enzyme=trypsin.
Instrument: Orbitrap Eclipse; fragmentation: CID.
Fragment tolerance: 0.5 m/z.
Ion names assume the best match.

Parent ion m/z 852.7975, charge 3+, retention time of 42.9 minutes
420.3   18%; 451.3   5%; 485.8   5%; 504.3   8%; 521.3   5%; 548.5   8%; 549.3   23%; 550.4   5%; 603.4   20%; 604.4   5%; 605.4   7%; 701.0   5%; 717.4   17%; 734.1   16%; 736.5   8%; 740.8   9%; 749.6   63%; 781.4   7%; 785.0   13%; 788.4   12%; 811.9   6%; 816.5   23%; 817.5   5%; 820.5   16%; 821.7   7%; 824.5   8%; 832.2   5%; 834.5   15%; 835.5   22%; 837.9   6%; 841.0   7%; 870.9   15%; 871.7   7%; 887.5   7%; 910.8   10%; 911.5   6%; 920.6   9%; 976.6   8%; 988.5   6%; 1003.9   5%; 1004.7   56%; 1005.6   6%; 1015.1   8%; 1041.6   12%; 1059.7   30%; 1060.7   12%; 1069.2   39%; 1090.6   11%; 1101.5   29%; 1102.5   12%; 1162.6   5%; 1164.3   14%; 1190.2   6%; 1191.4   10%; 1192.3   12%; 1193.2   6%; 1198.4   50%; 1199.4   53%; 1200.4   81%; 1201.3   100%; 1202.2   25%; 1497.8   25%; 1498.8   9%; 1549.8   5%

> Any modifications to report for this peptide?
Yes, record a TMTpro tag on the N-terminus and a TMTpro tag on K19.

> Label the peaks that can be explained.
m/z 451.3: y1+ +K[TMTpro]
m/z 548.5: y2+ +P
m/z 605.4: y3+ +G
m/z 736.5: y4+ +M
m/z 1090.6: y7+ +PQE
m/z 701.0: y10++ +PGR
m/z 1497.8: y11+ +P
m/z 749.6: y11++
m/z 785.0: y12++ +A
m/z 835.5: y13++ +T
m/z 870.9: y14++ +A
m/z 920.6: y15++ +V
m/z 1004.7: y17++ +PA
m/z 1069.2: y18++ +E
m/z 420.3: b1+ +[TMTpro]-D
m/z 549.3: b2+ +E
m/z 717.4: b4+ +PA
m/z 816.5: b5+ +V
m/z 887.5: b6+ +A
m/z 988.5: b7+ +T
m/z 1059.7: b8+ +A
m/z 734.1: b12++
m/z 910.8: b15++ +PQE
m/z 1041.6: b8-H2O+
m/z 521.3: a2+
m/z 550.4: b2+ M+1
m/z 817.5: b5+ M+1
m/z 1060.7: b8+ M+1
m/z 1498.8: y11+ M+1

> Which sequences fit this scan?
[TMTpro]-DEPAVATAPPGRPQEMGPK[TMTpro]
Estimated probability: 0.99

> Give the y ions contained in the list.
y1, y2, y3, y4, y7, y10, y11, y12, y13, y14, y15, y17 and y18.

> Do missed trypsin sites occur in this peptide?
None.

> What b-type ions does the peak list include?
b1, b2, b4, b5, b6, b7, b8, b12 and b15.